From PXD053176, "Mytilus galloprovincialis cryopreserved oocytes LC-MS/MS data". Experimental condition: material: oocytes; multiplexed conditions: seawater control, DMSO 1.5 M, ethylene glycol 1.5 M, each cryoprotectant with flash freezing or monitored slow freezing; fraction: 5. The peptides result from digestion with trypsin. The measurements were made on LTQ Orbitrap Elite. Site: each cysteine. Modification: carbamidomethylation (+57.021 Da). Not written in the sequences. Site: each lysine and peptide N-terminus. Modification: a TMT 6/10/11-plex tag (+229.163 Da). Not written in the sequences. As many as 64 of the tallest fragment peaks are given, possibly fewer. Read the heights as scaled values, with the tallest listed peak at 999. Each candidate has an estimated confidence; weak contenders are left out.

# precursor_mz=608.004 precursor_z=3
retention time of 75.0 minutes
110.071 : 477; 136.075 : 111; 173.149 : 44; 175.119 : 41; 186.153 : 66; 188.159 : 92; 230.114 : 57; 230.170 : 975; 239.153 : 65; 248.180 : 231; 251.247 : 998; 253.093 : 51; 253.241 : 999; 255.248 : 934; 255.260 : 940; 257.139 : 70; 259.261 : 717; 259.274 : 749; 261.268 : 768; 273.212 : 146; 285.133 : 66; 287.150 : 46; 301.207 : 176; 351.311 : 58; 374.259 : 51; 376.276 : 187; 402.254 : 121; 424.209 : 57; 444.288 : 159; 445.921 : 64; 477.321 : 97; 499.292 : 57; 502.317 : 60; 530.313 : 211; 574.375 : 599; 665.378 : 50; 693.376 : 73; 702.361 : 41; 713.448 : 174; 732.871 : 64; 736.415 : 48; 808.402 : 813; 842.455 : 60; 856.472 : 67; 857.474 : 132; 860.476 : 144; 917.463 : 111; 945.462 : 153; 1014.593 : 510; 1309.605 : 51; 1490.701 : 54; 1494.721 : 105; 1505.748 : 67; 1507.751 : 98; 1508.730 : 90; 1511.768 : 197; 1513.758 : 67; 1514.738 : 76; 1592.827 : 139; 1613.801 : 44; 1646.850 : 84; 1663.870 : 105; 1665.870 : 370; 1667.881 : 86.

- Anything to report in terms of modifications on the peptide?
  Nope.

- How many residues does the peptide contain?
  11 amino acid residues.

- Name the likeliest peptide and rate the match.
  ATQYDHFRPTK, very strong

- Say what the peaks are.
  376.276 y1
477.321 y2
574.375 y3
1014.593 y6
301.207 b1
402.254 b2
530.313 b3
693.376 b4
808.402 b5
945.462 b6
713.448 y4-NH3
499.292 y6-NH3++
702.361 y9-NH3++
273.212 a1
374.259 a2
502.317 a3
665.378 a4
917.463 a6
110.071 Imm-H
136.075 Imm-Y
230.170 intact tag

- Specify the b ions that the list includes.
  b1, b2, b3, b4, b5 and b6.

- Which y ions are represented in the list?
  y1, y2, y3 and y6.

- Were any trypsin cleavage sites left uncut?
  No.

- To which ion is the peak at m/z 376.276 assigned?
  m/z: 376.276 | Ion: y1 | Description: the last residue (K), charge 1+